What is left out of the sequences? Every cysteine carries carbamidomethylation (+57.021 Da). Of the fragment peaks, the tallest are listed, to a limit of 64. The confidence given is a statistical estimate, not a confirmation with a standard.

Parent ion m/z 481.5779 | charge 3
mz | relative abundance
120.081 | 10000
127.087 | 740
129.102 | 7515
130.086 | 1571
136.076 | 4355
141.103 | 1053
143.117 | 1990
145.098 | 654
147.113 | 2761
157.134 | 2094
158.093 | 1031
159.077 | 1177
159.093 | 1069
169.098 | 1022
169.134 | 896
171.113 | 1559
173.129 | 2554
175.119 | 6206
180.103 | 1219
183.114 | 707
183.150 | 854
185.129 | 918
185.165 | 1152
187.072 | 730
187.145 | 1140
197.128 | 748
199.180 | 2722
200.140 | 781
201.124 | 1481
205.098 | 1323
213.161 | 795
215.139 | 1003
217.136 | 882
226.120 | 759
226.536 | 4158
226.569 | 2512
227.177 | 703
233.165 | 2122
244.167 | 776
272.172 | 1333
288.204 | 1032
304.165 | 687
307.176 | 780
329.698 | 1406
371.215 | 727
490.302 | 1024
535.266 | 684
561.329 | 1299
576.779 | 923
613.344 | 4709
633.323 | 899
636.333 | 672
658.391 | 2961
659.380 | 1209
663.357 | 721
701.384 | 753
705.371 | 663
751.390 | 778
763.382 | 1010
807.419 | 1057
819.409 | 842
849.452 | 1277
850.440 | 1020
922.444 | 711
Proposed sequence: ILM[Oxidation]FDGHPNVQR
Conf.: 99%
Mods: oxidation on M3
Molecular formula: C63H99N19O18S
Theoretical neutral mass: 1441.7136 Da
Precursor error: -1.2 ppm
Intensity explained: 27%
Bonds covered: 6 of 11
Order not fixed by the main ion series: G6-H7, P8-Q11
Labelled peaks: 175.119 is y1; 613.344 is y5; 307.176 is y5^2+; 807.419 is y7; 922.444 is y8; 535.266 is y9^2+; 227.177 is b2; 158.093 is y1-17; 199.180 is a2; 120.081 is Imm-F

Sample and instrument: Sample details: material: tomb wall material. Digestion: trypsin. Instrument: Orbitrap Exploris 480.